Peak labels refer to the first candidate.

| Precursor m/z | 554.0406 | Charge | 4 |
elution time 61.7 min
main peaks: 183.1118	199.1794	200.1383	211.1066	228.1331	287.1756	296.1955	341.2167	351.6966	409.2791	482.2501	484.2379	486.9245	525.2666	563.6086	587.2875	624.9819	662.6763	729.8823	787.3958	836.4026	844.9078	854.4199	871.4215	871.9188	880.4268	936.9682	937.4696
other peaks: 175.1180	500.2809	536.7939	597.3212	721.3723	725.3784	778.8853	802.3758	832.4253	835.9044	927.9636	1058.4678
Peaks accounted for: 175.1180 y1+, 200.1383 a2+, 211.1066 b2-NH3+, 228.1331 b2+, 287.1756 y4++, 341.2167 b3+, 351.6966 y5++, 486.9245 y12+++, 525.2666 y13+++, 536.7939 y8++, 563.6086 y14+++, 587.2875 y15+++, 624.9819 y16+++, 662.6763 y17+++, 721.3723 y12-NH3++, 729.8823 y12++, 778.8853 y13-NH3++, 787.3958 y13++, 835.9044 y14-H2O++, 836.4026 y14-NH3++, 844.9078 y14++, 871.4215 y15-H2O++, 871.9188 y15-NH3++, 880.4268 y15++, 927.9636 y16-H2O++, 936.9682 y16++, 937.4696 y16++ isotope
Best candidate: LNLLADDSLADRVDEIRER
Confidence: confident, 99%
Could also be: n/a
PTMs: none
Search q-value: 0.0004
Residues the ladder does not order: L1-N2, S8-D11, R12-D14, I16-E18

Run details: Digestion: trypsin. Instrument: Orbitrap Fusion Lumos, HCD.